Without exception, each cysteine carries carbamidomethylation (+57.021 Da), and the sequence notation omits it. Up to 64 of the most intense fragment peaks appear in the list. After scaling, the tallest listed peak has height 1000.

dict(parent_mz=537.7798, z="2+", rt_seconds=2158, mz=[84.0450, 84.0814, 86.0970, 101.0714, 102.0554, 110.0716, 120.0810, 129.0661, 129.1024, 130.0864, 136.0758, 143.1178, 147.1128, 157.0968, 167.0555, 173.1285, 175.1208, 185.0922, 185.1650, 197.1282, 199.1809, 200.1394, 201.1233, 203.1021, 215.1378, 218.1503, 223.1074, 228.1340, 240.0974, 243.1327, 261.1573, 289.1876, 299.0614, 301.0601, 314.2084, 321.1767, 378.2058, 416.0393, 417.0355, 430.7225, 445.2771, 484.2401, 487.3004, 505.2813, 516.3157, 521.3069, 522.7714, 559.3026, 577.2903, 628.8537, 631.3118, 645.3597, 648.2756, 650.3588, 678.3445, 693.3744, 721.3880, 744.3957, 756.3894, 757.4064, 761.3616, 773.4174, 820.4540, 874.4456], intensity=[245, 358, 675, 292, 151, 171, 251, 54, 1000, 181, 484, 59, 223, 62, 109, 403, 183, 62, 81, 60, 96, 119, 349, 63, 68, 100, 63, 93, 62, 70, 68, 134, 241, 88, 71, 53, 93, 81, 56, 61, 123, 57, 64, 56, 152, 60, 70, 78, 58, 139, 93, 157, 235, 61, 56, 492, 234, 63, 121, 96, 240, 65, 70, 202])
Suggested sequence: TTQIFYSSK
Match probability: 0.85
Modified residues: none
Formula: C49H75N11O16
Intensity explained: 40%
Bonds covered: 6 of 8
Precursor neutral mass: 1073.545 Da
Order not fixed by the main ion series: none
Peak assignments:
84.0450,imm(Q-NH3)
84.0814,imm(K-NH3)
86.0970,imm(L/I)
101.0714,imm(Q)
120.0810,imm(F)
129.1024,y1-H2O
130.0864,y1-NH3
136.0758,imm(Y)
147.1128,y1
185.0922,b2-H2O
203.1021,b2
321.1767,y3
484.2401,y4
631.3118,y5
744.3957,y6
Probably mixed in: TVILSECPR (2+, m/z 537.78): y1 175.1208, b2 201.1233, b3 314.2084, y5 648.2756, y6 761.3616, y7 874.4456

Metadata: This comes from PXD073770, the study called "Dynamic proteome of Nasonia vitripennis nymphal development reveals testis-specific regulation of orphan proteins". Sample organism: Nasonia vitripennis. Proteins were subjected to digestion with trypsin. Which instrument? Q Exactive HF.